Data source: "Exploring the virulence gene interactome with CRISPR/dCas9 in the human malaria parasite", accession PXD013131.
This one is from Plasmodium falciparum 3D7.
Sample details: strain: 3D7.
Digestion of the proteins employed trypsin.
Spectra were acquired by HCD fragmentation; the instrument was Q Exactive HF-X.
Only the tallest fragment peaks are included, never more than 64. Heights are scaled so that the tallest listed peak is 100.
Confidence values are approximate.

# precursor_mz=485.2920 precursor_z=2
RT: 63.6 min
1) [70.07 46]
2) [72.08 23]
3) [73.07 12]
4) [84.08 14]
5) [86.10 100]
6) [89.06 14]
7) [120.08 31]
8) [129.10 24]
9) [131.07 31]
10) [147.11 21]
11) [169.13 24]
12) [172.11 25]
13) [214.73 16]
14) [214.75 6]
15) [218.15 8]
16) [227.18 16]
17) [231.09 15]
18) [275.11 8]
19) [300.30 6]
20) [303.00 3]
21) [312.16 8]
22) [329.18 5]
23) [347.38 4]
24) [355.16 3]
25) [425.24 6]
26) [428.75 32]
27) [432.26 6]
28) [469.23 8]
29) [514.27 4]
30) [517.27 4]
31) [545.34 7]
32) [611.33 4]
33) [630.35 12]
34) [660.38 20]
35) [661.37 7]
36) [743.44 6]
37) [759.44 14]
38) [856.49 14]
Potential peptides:
1. IPVDIWVK, probability 99%
Formula: C48H76N10O11
Precursor mass error: -0.1 ppm
Explained intensity: 56%
Bonds covered: 6 of 7
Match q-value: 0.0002
Neutral mass: 968.569 Da
Order taken from the database: W6-V7
Matched peaks: 70.07: Imm-P | 72.08: Imm-V | 84.08: Imm-K-NH3 | 86.10: Imm-L/I | 129.10: y1-H2O | 147.11: y1 | 312.16: internal-PVD | 425.24: b4 | 428.75: y7++ | 432.26: y3 | 514.27: internal-VDIW | 545.34: y4 | 660.38: y5 | 759.44: y6 | 856.49: y7